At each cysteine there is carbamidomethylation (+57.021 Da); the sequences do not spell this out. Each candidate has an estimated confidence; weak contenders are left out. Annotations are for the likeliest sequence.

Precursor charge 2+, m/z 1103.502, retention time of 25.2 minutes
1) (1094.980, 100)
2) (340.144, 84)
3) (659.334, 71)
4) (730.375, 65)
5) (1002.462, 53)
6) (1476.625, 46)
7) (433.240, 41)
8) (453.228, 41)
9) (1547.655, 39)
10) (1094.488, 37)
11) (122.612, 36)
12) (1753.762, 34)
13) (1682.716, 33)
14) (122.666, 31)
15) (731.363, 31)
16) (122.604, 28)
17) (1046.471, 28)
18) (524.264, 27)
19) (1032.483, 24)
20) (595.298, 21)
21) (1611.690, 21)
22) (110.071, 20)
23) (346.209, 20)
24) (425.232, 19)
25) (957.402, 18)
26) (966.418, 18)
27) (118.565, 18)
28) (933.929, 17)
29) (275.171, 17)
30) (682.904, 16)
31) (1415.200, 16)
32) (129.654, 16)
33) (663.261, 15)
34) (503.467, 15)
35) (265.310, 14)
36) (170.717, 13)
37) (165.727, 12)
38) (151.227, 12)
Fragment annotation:
y3+ 275.171
y4+ 346.209
y5+ 433.240
y7+ 659.334
y8+ 730.375
y11+ 1046.471
y16+ 1611.690
y17+ 1682.716
y18+ 1753.762
y19++ 933.929
y20++ 1002.462
b3+ 340.144
b4+ 453.228
b5+ 524.264
b6+ 595.298
b14+ 1476.625
b15+ 1547.655
b19++ 966.418
b19-H2O++ 957.402
a4+ 425.232
p-H2O++ 1094.488
p-NH3++ 1094.980
imm H 110.071
Candidates, best first:
1. MAHIAANGEHQSNDAPESAGAK 0.99
Modified residues: none; Monoisotopic mass: 2204.9869 Da; Bonds covered: 11 of 21; Measured neutral mass: 2204.989 Da; Order not fixed by the main ion series: M1-A2, N7-Q11, S12-D14, P16-E17, G20-K22

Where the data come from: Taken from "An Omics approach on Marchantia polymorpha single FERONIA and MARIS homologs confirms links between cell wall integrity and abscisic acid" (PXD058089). Organism(s): Marchantia polymorpha. The sample: run type: fraction series; material: thallus with rhizoids; pooled conditions: Tak-1, Tak-2, Mpfer-1, Mpmri-1; extract: strong cation exchange fractionation; fraction: SCX fraction 8. The digestion used trypsin. Mass spectrometer: Q Exactive Plus. Fragmentation method: HCD.